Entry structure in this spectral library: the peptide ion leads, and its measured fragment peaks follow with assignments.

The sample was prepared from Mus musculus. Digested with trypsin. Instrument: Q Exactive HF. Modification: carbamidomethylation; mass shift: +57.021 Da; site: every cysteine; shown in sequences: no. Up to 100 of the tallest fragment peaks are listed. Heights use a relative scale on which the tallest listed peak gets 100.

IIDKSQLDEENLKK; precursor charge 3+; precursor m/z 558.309
• 127.087   13%
• 129.102   100% [y1-H2O]
• 134.994   9%
• 136.076   8%
• 147.113   34% [y1]
• 155.081   9%
• 187.144   7%
• 199.180   80% [a2]
• 209.427   7%
• 210.025   42%
• 214.718   32%
• 214.732   17%
• 214.742   9%
• 226.119   23%
• 227.176   13% [b2]
• 244.129   11% [internal DK]
• 275.208   11% [y2]
• 361.841   14%
• 540.313   12%
• 572.302   8%
• 636.308   8%
• 666.360   23% [y11^2+]
• 714.866   8% [y12-H2O^2+]
• 723.876   56% [y12^2+]
• 770.452   9%
• 780.416   48% [y13^2+]
• 875.441   12% [y7]
• 876.459   10%
• 962.473   25%
• 988.527   11% [y8]
• 1203.621   23% [y10]
Chance of being right: 0.99

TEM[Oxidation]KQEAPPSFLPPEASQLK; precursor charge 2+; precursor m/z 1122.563
• 120.048   3%
• 129.102   4% [y1-H2O]
• 144.344   3%
• 212.139   5%
• 214.497   22%
• 276.137   14% [internal M[Oxidation]K]
• 378.132   9% [b3]
• 395.160   3%
• 457.242   10% [internal KQEA]
• 475.286   9% [y4]
• 506.226   9% [b4]
• 540.277   3%
• 546.322   5% [y5]
• 570.288   3% [b5-CH4SO]
• 604.277   4%
• 610.281   3% [internal PPEASQ]
• 634.284   5% [b5]
• 699.331   4% [b6-CH4SO]
• 723.366   3%
• 763.327   12% [b6]
• 770.368   27% [b7-CH4SO]
• 772.417   3% [y7]
• 816.350   3% [b7-H2O]
• 834.367   47% [b7]
• 869.473   100% [y8]
• 907.784   8%
• 907.875   4%
• 931.414   4% [b8]
• 934.007   4% [y17^2+]
• 982.554   11% [y9]
• 1007.516   5% [y18^2+]
• 1010.005   4%
• 1010.119   13%
• 1082.051   3%
• 1090.561   12% [parent-CH4SO^2+]
• 1091.066   21% [parent-CH4SO^2+ M+1]
• 1114.056   3% [parent-NH3^2+]
• 1114.532   3%
• 1150.554   4%
• 1311.653   10% [b12-CH4SO]
• 1313.696   11% [y12]
• 1361.153   4%
• 1375.657   22% [b12]
• 1410.761   99% [y13]
• 1481.806   16% [y14]
• 1610.843   4% [y15]
• 1835.272   3%
Chance of being right: 0.99

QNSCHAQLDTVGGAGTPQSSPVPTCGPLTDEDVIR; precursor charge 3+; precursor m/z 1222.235
• 169.133   4% [internal PV-CO]
• 175.119   13% [y1]
• 197.128   4% [internal PV]
• 198.124   4% [internal PQ-CO]
• 213.600   30%
• 226.118   24% [internal PQ]
• 295.140   6% [internal PQS-H2O]
• 313.151   7% [internal PQS]
• 382.171   18%
• 387.271   6% [y3]
• 400.183   12% [internal PQSS]
• 502.299   4% [y4]
• 578.294   4%
• 596.304   7% [internal PQSSPV]
• 631.340   6% [y5]
• 637.805   5% [y11^2+]
• 685.300   4%
• 736.856   81% [y13^2+]
• 746.367   5% [y6]
• 799.355   4% [b16^2+]
• 809.304   4% [b7-NH3]
• 826.322   6% [b7]
• 834.915   20% [y15^2+]
• 847.418   6% [y7]
• 939.406   5% [b8]
• 980.927   5%
• 989.941   4% [b20-H2O^2+]
• 1026.000   4%
• 1026.482   4%
• 1034.504   39% [y19^2+]
• 1037.417   4% [b9-NH3]
• 1054.435   5% [b9]
• 1057.550   14% [y9]
• 1114.575   22% [y10]
• 1219.508   5%
• 1227.452   4%
• 1236.537   5% [b11-H2O]
• 1237.528   6% [b11-NH3]
• 1254.549   16% [b11]
• 1274.602   5% [y11]
• 1375.659   4% [y12]
• 1439.627   6% [b14]
• 1472.705   100% [y13]
• 1552.668   5%
• 1562.663   7%
• 1579.694   7% [b16-H2O]
• 1580.675   12% [b16-NH3]
• 1597.707   22% [b16]
• 1668.824   39% [y15]
• 1755.856   11% [y16]
• 1885.415   6%
• 2067.985   14% [y19]
• 3630.050   4%
Chance of being right: 0.99

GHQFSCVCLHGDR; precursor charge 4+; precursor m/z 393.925
• 101.071   4% [imm Q]
• 105.066   7%
• 110.072   37% [imm H]
• 111.056   3%
• 112.087   2% [imm R-NH3]
• 116.017   24%
• 117.102   12%
• 120.081   89% [imm F]
• 129.102   11%
• 130.065   10%
• 133.043   55% [imm C(cam)]
• 133.049   3%
• 136.076   3%
• 139.050   4%
• 141.102   6%
• 143.118   7%
• 158.092   4% [y1-NH3]
• 166.061   2%
• 166.965   11%
• 167.093   12% [a2]
• 169.097   7%
• 175.119   41% [y1]
• 178.061   7%
• 185.165   61%
• 195.088   68% [b2]
• 213.100   20%
• 213.160   18%
• 214.014   13%
• 214.026   8%
• 215.085   10%
• 221.613   25%
• 227.027   3%
• 229.119   3%
• 231.112   3%
• 232.111   64% [internal CV-CO]
• 234.106   4% [y4-NH3^2+]
• 242.617   43% [y4^2+]
• 243.080   7%
• 246.126   28%
• 247.611   11%
• 248.070   8% [internal SC]
• 256.124   17%
• 256.616   3%
• 260.106   27% [internal CV]
• 262.151   3%
• 265.129   16%
• 265.153   10%
• 272.172   3%
• 274.119   7%
• 276.134   3% [internal QF]
• 278.635   7%
• 279.127   9% [b5^2+]
• 282.181   6%
• 288.109   4%
• 290.146   4% [y2]
• 299.160   13% [y5^2+]
• 305.135   15% [b3-H2O]
• 306.119   3% [b3-NH3]
• 323.146   67% [b3]
• 329.128   8%
• 345.155   3% [internal QFS-H2O]
• 347.167   59% [y3]
• 363.167   3% [internal QFS]
• 365.156   2%
• 370.169   8% [y6-H2O^2+]
• 370.660   10% [y6-NH3^2+]
• 375.234   3%
• 376.259   15%
• 379.174   67% [y6^2+]
• 392.168   3%
• 396.166   2%
• 400.266   4%
• 402.179   2%
• 411.182   3% [internal CLH]
• 420.137   9% [internal CVC]
• 428.708   42% [y7^2+]
• 442.219   7% [a4]
• 446.271   18%
• 467.200   4% [y4-NH3]
• 470.214   28% [b4]
• 484.185   3%
• 484.226   75% [y4]
• 500.210   10% [y8-NH3^2+]
• 508.724   20% [y8^2+]
• 513.350   16%
• 524.247   8%
• 539.235   11% [b5-H2O]
• 543.233   4% [y9-H2O^2+]
• 552.239   3% [y9^2+]
• 557.246   4% [b5]
• 557.303   6%
• 575.315   100%
• 583.227   3%
• 597.310   48% [y5]
• 658.392   4%
• 674.385   19%
• 687.308   2%
• 699.263   3% [b6-H2O]
• 757.340   57% [y6]
• 856.406   10% [y7]
Chance of being right: 0.99

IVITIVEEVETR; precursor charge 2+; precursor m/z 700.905
• 110.072   9%
• 120.081   46%
• 127.087   9%
• 129.102   43%
• 136.076   42%
• 147.113   14%
• 159.092   30%
• 173.128   37%
• 175.119   35% [y1]
• 185.165   71% [a2]
• 187.144   47% [internal IT-CO]
• 199.180   27%
• 200.140   12%
• 201.123   66%
• 213.160   100% [b2]
• 215.139   38% [internal IT]
• 227.175   9%
• 228.133   11%
• 244.166   10%
• 275.994   8%
• 300.191   8%
• 310.213   10%
• 377.186   16%
• 409.280   17% [b4-H2O]
• 427.292   27% [b4]
• 517.813   9%
• 555.362   11%
• 647.608   8%
• 647.661   15%
• 762.360   53% [y6]
• 786.446   17%
• 815.484   8%
• 857.479   11%
• 861.430   74% [y7]
• 914.507   67%
• 974.513   33% [y8]
• 1024.610   31%
• 1075.561   45% [y9]
• 1100.581   36%
• 1188.642   39% [y10]
Chance of being right: 0.99